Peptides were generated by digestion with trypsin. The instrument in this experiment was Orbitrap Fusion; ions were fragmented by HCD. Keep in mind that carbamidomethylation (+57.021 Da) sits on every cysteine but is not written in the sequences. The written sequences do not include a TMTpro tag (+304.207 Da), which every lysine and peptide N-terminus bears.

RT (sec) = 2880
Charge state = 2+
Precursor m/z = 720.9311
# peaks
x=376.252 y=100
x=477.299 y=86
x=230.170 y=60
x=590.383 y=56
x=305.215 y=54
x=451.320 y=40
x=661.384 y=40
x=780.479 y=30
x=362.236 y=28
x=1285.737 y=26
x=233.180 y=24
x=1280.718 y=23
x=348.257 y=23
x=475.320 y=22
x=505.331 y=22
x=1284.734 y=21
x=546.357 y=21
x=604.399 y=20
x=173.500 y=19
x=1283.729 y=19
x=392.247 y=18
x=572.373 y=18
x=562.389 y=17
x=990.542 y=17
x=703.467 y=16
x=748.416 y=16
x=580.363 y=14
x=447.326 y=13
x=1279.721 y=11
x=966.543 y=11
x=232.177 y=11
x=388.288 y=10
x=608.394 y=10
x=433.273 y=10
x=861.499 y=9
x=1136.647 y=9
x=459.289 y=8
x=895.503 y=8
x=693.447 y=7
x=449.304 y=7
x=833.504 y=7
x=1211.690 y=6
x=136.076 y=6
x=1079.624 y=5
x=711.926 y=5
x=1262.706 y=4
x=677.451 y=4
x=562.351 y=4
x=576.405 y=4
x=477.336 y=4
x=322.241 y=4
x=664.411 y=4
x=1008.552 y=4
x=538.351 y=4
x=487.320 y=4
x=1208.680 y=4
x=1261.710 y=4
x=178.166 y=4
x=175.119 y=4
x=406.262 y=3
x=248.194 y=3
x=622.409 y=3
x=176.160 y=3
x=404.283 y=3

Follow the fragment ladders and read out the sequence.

The precursor's neutral mass is 1439.848 Da, given m/z 720.9311 and charge 2+.

y-ion ladder, read starting at the C-terminus, from H2O plus a proton (19.018):
y1 451.320: +432.302 = K(+304.21)
y2 580.363: +129.043 = E
y3 693.447: +113.084 = L/I
y4 780.479: +87.032 = S
y5 895.503: +115.024 = D
y6 966.543: +71.040 = A
y7 1079.624: +113.081 = L/I
Gap between the last y ion and the whole peptide (MH+): 361.23 = G with the terminal +304.21

b ladder as read from the N-terminus, with a proton (1.007) as the base:
b1 362.236: +361.229 = G with the terminal +304.21
b2 475.320: +113.084 = L/I
b3 546.357: +71.037 = A
b4 661.384: +115.027 = D
b5 748.416: +87.032 = S
b6 861.499: +113.083 = L/I
b7 990.542: +129.043 = E
Going from the last b ion to the whole peptide (MH+ minus water): 432.30 = K(+304.21)

So the match is GIADSLEK, and its mass works out to 1439.848 Da. Note that the steps do not separate L from I.

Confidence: 0.99
Annotation:
305.22,tag ion
362.24,b1
447.33,a2
451.32,y1
475.32,b2
546.36,b3
562.35,y2-H2O
580.36,y2
661.38,b4
693.45,y3
711.93,precursor-H2O(2+)
748.42,b5
780.48,y4
833.50,a6
861.50,b6
895.50,y5
966.54,y6
990.54,b7
1079.62,y7